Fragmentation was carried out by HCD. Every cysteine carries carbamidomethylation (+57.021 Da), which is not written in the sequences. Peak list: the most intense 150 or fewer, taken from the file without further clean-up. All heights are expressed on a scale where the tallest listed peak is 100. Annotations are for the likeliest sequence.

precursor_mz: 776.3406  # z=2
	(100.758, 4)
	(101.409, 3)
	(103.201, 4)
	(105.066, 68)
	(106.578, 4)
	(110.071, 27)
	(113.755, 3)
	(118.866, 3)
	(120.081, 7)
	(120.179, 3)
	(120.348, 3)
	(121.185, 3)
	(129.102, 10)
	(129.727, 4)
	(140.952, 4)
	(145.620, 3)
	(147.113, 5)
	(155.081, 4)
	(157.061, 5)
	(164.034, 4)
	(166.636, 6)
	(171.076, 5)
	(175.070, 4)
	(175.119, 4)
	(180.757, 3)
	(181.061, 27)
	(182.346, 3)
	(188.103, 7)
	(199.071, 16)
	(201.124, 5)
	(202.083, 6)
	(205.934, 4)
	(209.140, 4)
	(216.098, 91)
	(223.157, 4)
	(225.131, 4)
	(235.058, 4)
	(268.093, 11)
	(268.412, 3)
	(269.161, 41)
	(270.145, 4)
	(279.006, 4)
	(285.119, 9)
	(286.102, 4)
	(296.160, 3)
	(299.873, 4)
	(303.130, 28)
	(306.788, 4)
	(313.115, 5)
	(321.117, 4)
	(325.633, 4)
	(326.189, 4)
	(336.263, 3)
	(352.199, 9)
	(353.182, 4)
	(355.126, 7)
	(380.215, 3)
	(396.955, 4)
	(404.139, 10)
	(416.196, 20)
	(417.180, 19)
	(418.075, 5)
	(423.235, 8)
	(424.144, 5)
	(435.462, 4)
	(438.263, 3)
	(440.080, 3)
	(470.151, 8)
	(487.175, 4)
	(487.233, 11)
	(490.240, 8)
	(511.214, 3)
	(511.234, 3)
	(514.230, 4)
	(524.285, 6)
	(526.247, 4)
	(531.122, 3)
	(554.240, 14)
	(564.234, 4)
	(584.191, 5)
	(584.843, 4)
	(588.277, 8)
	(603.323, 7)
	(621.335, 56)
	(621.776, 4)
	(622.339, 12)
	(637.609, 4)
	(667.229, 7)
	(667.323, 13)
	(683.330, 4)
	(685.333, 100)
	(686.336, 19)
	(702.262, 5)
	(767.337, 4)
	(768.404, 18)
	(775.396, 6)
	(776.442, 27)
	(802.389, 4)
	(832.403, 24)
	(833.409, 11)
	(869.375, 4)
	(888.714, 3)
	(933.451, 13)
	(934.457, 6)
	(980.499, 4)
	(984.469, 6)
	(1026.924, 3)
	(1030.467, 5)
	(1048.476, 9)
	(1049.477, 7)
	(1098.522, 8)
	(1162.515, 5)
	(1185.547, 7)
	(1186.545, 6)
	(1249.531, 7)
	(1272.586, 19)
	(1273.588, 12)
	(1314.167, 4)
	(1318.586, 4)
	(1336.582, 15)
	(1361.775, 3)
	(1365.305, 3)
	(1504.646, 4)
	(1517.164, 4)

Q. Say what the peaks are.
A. 110.071 -> imm. H, 120.081 -> imm. F, 157.061 -> internal SS-H2O, 175.070 -> internal SS, 188.103 -> a2, 199.071 -> b2-NH3, 202.083 -> internal SN, 216.098 -> b2, 269.161 -> y2, 270.145 -> internal PTA, 285.119 -> b3-H2O, 286.102 -> b3-NH3, 303.130 -> b3, 352.199 -> y3-CH4SO, 404.139 -> internal SSND, 416.196 -> y3, 417.180 -> internal PTAM(ox), 423.235 -> y4-CH4SO, 487.175 -> b5-NH3, 487.233 -> y4, 524.285 -> y5-CH4SO, 554.240 -> internal PTAM(ox)H, 588.277 -> y5, 621.335 -> y6-CH4SO, 622.339 -> y6-CH4SO isotope, 667.323 -> y6-H2O, 685.333 -> y6, 686.336 -> y6 isotope, 702.262 -> b7-H2O, 767.337 -> precursor-H2O(2+), 768.404 -> y7-CH4SO, 832.403 -> y7, 833.409 -> y7 isotope, 933.451 -> y8, 934.457 -> y8 isotope, 1030.467 -> y9-H2O, 1048.476 -> y9, 1049.477 -> y9 isotope, 1098.522 -> y10-CH4SO, 1162.515 -> y10, 1185.547 -> y11-CH4SO, 1186.545 -> y11-CH4SO isotope, 1272.586 -> y12-CH4SO, 1273.588 -> y12-CH4SO isotope, 1336.582 -> y12

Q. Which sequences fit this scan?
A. SQSSNDTFPTAM(ox)HI, probability 99%

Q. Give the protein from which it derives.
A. Fumarate hydratase, mitochondrial (FH, P07954), residues 184 to 197.

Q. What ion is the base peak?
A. Identity of m/z 685.333: y6 - the last 6 residues (PTAMHI), charge 1+.

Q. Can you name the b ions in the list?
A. b2 and b3.

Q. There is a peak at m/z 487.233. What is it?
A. The ion y4 accounts for m/z 487.233: the last 4 residues (AMHI), charge 1+.